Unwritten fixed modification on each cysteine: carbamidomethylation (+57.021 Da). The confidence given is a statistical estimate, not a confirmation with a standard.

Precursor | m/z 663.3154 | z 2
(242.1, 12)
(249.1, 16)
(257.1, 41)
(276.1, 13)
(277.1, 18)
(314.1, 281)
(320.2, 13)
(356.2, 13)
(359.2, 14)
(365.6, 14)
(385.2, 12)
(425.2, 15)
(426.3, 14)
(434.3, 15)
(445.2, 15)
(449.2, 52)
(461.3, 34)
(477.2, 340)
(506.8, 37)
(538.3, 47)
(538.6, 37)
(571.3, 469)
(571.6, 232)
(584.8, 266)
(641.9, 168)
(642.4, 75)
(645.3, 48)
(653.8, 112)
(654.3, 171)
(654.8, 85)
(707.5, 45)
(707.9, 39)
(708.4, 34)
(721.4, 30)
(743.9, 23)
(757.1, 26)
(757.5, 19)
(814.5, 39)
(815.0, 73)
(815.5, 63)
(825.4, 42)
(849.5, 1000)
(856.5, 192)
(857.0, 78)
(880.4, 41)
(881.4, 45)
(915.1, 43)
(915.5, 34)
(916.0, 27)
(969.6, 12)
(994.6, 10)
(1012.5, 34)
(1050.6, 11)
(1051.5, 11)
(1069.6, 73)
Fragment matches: {"849.5": "y_8", "477.2": "b_4", "314.1": "b_3", "584.8": "y_11(2+)", "654.3": "p-18(2+)", "1069.6": "y_10", "449.2": "a_4", "257.1": "b_2", "506.8": "y_9(2+)", "461.3": "y_4", "1012.5": "y_9", "721.4": "b_6"}
Top hit: [Carbamyl]-NVGYPFGSGQTR, probable, 90%
Theoretical neutral mass: 1324.6160 Da; Explained intensity: 50%; Cleavages seen: 6 of 11; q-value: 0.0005; Precursor neutral mass: 1324.616 Da

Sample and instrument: The sample under study is from Acidithiobacillus caldus. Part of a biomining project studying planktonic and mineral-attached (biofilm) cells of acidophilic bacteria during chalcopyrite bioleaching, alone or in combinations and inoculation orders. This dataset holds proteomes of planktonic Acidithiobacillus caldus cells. For digestion, trypsin was used. Measurements were performed with LTQ Orbitrap Elite as the instrument. The fragment scans are low resolution (about ±0.5 m/z).